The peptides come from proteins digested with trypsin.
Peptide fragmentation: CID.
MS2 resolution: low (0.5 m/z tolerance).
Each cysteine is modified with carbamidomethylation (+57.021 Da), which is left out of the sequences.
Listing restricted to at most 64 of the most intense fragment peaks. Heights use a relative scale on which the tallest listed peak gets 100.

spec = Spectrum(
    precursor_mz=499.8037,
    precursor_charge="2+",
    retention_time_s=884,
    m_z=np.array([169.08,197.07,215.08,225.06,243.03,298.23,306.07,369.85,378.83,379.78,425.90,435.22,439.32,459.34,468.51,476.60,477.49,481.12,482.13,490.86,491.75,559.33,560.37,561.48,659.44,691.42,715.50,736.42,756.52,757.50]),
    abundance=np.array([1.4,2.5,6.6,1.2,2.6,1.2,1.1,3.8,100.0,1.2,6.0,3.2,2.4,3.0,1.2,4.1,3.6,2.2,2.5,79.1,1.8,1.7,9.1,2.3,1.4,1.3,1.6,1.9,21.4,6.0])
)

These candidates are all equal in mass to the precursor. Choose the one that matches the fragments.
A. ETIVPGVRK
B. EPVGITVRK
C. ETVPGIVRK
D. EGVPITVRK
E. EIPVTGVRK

The answer is E. Matched fragment ions of the b and y series: 2 for A, 1 for B, 1 for C, 1 for D and 8 for E.

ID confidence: near certain
Peaks accounted for: y4 at 459.34 | y5 at 560.37 | y7 at 756.52 | y7^2+ at 378.83 | y8^2+ at 435.22 | b2 at 243.03 | b4 at 439.32 | y7-H2O^2+ at 369.85 | a2 at 215.08 | precursor-H2O^2+ at 490.86 | y5 iso1 at 561.48 | y7 iso1 at 757.50